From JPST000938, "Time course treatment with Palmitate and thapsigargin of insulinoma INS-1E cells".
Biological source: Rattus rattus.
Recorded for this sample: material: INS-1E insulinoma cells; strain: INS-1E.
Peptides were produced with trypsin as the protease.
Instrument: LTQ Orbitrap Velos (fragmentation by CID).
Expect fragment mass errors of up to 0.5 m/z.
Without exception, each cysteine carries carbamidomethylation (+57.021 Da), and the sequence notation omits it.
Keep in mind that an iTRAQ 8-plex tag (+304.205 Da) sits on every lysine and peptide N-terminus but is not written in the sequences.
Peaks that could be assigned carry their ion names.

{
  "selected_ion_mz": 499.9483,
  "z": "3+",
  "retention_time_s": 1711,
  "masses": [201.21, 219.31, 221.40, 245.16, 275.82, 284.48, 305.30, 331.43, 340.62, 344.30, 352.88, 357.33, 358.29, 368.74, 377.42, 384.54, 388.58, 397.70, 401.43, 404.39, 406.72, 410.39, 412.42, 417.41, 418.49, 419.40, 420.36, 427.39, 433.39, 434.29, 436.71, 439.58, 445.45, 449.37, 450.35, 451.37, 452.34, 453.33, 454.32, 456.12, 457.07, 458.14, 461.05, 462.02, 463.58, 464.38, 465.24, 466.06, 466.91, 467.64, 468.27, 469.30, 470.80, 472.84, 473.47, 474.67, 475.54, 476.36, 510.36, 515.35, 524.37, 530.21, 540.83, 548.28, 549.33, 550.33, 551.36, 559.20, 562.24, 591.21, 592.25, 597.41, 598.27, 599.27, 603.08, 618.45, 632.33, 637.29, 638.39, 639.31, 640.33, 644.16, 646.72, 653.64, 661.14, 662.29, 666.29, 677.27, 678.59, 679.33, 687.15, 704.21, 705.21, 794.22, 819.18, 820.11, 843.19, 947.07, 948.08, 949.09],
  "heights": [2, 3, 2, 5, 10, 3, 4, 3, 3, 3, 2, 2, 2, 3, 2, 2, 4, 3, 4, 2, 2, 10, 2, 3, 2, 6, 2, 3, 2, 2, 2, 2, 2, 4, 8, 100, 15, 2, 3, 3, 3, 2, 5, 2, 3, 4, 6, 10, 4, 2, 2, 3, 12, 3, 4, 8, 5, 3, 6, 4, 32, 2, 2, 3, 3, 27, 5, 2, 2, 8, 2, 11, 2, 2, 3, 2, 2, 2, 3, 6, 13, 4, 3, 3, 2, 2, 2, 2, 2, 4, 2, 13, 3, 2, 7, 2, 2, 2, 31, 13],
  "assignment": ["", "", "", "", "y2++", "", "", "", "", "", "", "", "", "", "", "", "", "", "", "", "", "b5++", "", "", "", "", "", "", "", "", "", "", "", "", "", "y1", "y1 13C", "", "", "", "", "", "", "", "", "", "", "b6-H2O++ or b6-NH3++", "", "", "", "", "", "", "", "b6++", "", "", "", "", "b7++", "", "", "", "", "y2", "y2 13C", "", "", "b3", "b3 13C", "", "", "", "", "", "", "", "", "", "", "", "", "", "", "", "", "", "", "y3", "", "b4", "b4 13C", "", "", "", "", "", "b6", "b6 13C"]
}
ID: NGDLDEVK - high
Mods: only the fixed ones; Formula: C50[13C]14H108N16[15N]2O22; Intensity explained: 52%; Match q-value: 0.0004; Source protein: Myotrophin (Mtpn, P62775); Residues the ladder does not order: N1-D3